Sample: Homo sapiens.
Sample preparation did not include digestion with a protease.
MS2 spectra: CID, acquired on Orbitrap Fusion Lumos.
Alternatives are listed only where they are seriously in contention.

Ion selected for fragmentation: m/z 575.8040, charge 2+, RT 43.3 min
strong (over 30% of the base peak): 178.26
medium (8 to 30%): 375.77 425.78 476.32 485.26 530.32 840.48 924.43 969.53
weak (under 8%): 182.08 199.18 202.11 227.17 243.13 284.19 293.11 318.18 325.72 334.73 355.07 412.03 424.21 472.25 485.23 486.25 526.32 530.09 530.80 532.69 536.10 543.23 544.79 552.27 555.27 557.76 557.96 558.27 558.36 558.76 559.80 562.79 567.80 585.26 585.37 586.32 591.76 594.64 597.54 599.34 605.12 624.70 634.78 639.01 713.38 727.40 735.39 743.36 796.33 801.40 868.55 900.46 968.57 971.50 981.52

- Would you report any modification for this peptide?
  Negative.

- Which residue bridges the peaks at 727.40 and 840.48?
  Delta = 113.08; match: leucine or isoleucine (L/I) (residue mass 113.08).

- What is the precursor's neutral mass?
  1149.593 Da, found by subtracting 1.00728 from the m/z and multiplying the difference by 2.

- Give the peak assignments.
  y1+ 182.08 | a2+ 199.18 | b2+ 227.17 | y2-H2O+ 293.11 | y3+ 424.21 | b8++ 485.26 | int(IKED) 486.25 | y4+ 552.27 | b5+ 599.34 | b6+ 727.40 | y6+ 796.33 | b7+ 840.48 | y7+ 924.43 | b8+ 969.53

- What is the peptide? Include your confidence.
  - LIKEDQLEY [secure]

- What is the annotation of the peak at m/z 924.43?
  mz=924.43; ion=y7+; description=the last 7 residues (KEDQLEY), charge 1+

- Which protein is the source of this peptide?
  Dedicator of cytokinesis protein 9 (DOCK9, Q9BZ29), residues 2037 to 2045 (not unique: other genes encoding it, 1).

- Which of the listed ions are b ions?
  b2, b5, b6, b7 and b8.